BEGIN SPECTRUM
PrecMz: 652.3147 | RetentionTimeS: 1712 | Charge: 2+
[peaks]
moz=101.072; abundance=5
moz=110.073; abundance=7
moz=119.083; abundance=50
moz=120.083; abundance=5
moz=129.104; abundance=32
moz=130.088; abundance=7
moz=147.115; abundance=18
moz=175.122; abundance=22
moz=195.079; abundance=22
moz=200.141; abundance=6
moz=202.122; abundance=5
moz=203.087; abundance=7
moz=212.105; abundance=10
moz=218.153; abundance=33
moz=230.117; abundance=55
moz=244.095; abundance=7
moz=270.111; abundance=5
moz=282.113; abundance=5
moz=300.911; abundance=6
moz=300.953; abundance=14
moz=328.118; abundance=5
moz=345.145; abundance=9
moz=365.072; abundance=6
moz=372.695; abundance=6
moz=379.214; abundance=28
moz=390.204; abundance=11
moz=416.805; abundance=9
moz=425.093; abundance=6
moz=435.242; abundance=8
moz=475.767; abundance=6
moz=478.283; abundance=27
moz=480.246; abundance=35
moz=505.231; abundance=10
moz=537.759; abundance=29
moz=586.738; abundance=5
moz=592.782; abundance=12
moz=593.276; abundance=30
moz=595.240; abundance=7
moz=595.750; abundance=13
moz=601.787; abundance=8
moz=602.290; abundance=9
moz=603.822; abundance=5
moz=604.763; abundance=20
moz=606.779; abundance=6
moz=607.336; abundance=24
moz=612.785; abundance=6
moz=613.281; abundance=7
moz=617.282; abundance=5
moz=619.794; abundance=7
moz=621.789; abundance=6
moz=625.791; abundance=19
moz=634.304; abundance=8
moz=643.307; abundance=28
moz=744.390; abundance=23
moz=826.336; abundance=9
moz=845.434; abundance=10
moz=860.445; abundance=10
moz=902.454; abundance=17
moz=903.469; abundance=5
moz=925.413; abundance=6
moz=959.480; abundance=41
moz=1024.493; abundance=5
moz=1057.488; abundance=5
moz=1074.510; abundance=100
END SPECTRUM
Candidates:
#1 TQDGGTHEVGFR (very high)
Elemental formula: C54H82N18O20
Monoisotopic mass: 1302.5953 Da
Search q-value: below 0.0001
Precursor neutral mass: 1302.615 Da
Labelled peaks: y1 at 175.122, y3 at 379.214, y4 at 478.283, y5 at 607.336, y6 at 744.390, y6(2+) at 372.695, y7 at 845.434, y8 at 902.454, y9 at 959.480, y9(2+) at 480.246, y10 at 1074.510, y10(2+) at 537.759, y11(2+) at 601.787, b2 at 230.117, b3 at 345.145, b8 at 826.336, b9 at 925.413, y10-NH3 at 1057.488, y11-H2O(2+) at 592.782, y11-NH3(2+) at 593.276, b2-H2O at 212.105, b3-NH3 at 328.118, a2 at 202.122, parent-H2O(2+) at 643.307, QD internal at 244.095, immonium Q at 101.072, immonium H at 110.073, immonium F at 120.083, y11(2+) isotope at 602.290

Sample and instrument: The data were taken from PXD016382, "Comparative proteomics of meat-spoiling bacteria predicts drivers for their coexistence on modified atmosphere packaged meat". Sample details: material: bacterial cells; medium: meat simulation medium; time: exponential growth phase. For digestion, trypsin was used. The measurements used Q Exactive HF-X as the mass spectrometer and HCD for fragmentation.